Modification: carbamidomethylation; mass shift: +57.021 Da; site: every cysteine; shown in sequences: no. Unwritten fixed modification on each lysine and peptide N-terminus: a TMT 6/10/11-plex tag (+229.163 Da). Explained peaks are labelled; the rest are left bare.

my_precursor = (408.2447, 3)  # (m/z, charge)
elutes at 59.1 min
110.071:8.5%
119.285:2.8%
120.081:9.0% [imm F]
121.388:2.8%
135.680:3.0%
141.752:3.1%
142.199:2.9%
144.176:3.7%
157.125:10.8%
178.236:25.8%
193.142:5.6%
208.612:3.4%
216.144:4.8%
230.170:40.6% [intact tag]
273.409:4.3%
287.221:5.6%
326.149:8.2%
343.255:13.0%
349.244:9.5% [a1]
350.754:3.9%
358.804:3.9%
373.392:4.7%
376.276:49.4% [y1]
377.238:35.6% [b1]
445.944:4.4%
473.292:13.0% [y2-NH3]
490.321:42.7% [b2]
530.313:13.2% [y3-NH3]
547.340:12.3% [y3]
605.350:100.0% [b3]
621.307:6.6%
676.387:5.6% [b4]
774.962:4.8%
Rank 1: FLDAGNK
How sure: 90%
PTMs: only the fixed ones
Calculated mass: 1221.7123 Da
Mass error: -0.0 ppm
Explained intensity: 71%
Backbone bonds with an ion: 5 of 6
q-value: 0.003
Source protein: Protein disulfide-isomerase (PDIA3, A0ABI8ACP4)
Species: Felis catus
Observed mass: 1221.712 Da

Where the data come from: The material is from Felis catus. The proteins underwent trypsin digestion. Spectrometer: Orbitrap Fusion Lumos.